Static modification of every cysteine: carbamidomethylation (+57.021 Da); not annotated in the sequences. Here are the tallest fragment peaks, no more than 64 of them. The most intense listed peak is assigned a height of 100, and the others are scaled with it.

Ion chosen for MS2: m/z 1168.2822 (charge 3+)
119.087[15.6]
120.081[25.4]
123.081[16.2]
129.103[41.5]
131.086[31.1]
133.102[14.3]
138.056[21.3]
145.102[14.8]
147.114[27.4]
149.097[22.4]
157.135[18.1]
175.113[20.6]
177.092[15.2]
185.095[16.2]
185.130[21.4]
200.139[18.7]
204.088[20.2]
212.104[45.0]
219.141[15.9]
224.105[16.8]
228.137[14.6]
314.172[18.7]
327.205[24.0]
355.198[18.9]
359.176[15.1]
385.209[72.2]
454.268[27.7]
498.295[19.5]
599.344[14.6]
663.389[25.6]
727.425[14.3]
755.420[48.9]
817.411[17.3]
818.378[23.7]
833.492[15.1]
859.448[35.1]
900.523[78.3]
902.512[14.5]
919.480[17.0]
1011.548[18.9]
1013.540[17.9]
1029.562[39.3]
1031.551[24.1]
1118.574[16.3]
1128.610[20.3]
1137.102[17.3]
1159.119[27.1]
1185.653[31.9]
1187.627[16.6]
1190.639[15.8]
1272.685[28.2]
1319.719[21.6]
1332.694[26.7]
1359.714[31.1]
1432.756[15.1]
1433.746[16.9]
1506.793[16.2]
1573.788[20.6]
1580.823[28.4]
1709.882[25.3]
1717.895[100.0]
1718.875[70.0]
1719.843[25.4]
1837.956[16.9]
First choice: LTPSVTPAYTPGFPSGLVPNFSSGVEPNSLQTLK (fairly confident)
Error: +6.2 ppm; Cleavages seen: 14 of 33; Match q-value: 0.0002; From protein: Dystonin (DST, Q03001); Residues: 547-580; Species: Homo sapiens
Identified fragments: {"y1": 147.114, "y8": 900.523, "y9": 1029.562, "y11": 1185.653, "y12": 1272.685, "y13": 1359.714, "y14": 1506.793, "y16": 1717.895, "y16++": 859.448, "b5": 498.295, "b6": 599.344, "b10": 1031.551, "b11": 1128.610, "b13": 1332.694, "b16": 1573.788, "y1-H2O": 129.103, "y9-H2O": 1011.548, "b10-H2O": 1013.540, "int. PSGL": 355.198, "int. PNF": 359.176, "int. TPSV": 385.209, "int. PSGLV": 454.268, "imm F": 120.081}

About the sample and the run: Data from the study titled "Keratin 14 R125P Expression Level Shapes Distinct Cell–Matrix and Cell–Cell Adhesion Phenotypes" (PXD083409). The material is from Homo sapiens. Conditions of this sample: material: integrin adhesion complexes from keratinocytes; time: 72 h culture; extract: DTBP-crosslinked integrin adhesion complex isolation, in-gel trypsin digestion. Protein cleavage by trypsin. Measurements were performed with Q Exactive HF as the instrument.